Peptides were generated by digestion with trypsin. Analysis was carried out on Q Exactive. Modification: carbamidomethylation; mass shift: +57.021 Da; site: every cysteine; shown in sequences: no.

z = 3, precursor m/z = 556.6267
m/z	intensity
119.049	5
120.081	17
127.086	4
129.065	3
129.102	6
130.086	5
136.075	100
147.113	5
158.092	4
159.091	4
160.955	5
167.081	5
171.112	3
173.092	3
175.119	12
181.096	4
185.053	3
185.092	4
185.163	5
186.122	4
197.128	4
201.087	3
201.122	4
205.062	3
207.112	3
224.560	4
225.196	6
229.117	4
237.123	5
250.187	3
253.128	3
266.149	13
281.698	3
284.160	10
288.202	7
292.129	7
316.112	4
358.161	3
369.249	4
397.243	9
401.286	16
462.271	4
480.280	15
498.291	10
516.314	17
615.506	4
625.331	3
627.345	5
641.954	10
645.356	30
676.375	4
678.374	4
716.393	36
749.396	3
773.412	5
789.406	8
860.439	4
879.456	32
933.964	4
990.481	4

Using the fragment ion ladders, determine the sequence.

Precursor: m/z 556.6267; charge: 3+; neutral mass: 1666.858 Da.

We read the y series from the C-terminus, starting from water plus a proton (19.018):
y1 175.119: +156.101 = R
y2 288.202: +113.083 = L/I
y3 401.286: +113.084 = L/I
y4 516.314: +115.028 = D
y5 645.356: +129.042 = E
y6 716.393: +71.037 = A
y7 879.456: +163.063 = Y
Final y -> MH+: 788.41 = an unread stretch

Series: b; read from: N-terminus; start: a proton (1.007):
b2 185.092: +184.085 = a gap that fits P + S (order open)
b3 284.160: +99.068 = V
b4 397.243: +113.083 = L/I
b5 498.291: +101.048 = T
b7 789.406: +291.115 = a gap that fits Q + Y (order open)

These singly charged ions give only part of the sequence: <gap 184.085>VLT<gap 291.115>YAEDLLR. Read L as L or I.

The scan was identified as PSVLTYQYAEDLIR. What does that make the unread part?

PS weighs 184.085, for the gap of 184.085.
YQ weighs 291.122, for the gap of 291.115.
The whole peptide comes to 1666.857 Da, against 1666.858 measured.

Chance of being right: 99%
Fragment assignments: imm Y = 136.08; y1-NH3+ = 158.09; b2-H2O+ = 167.08; int. AE-CO = 173.09; y1+ = 175.12; b2+ = 185.09; int. AE = 201.09; int. DL-CO = 201.12; int. DL = 229.12; b3-H2O+ = 266.15; b3+ = 284.16; y2+ = 288.20; int. YQ = 292.13; int. AED = 316.11; int. EDL = 358.16; a4+ = 369.25; b4+ = 397.24; y3+ = 401.29; b5-H2O+ = 480.28; b5+ = 498.29; y4+ = 516.31; y5-H2O+ = 627.35; y5+ = 645.36; y6+ = 716.39; b7+ = 789.41; y7+ = 879.46; y8-NH3+ = 990.48